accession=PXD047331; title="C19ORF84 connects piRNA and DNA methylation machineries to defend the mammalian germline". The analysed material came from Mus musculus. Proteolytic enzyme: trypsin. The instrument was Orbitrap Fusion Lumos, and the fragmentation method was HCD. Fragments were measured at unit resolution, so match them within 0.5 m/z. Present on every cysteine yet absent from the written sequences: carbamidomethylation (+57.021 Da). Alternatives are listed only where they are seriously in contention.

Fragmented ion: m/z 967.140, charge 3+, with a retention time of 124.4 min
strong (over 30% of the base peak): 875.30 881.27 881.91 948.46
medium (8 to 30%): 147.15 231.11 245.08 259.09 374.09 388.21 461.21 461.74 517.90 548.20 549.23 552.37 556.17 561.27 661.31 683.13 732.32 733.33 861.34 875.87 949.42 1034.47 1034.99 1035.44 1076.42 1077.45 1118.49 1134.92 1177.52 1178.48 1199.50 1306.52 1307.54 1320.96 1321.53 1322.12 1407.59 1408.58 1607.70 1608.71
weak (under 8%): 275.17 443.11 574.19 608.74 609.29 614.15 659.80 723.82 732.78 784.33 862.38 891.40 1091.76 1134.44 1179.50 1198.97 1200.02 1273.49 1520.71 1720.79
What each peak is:
  147.15 y1
  275.17 y2
  388.21 y3
  548.20 y4
  661.31 y5
  732.32 y6
  861.34 y7
  948.46 y8
  1076.42 y9
  1177.52 y10
  1306.52 y11
  1407.59 y12
  1520.71 y13
  1607.70 y14
  1720.79 y15
  1034.47 y18^2
  1134.92 y20^2
  1199.50 y21^2
  1321.53 y23^2
  881.27 y23^3
  259.09 b2
  1179.50 b10
  875.30 y23-H2O^3
  614.15 b5-H2O
  231.11 a2
  549.23 y4 M+1
  862.38 y7 M+1
  949.42 y8 M+1
  1077.45 y9 M+1
  1178.48 y10 M+1
  1307.54 y11 M+1
  1408.58 y12 M+1
  1608.71 y14 M+1
Rank 1: EEPM[Oxidation]ESIPLHLSLTETQSEALCLQK
Estimated confidence: 0.99
PTMs: oxidation on M4
Chemical formula: C123H203N31O45S2
Bond coverage: 19 of 24
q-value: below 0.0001
Precursor neutral mass: 2898.398 Da
Residues the ladder does not order: P3-M4, S6-I7, P8-H10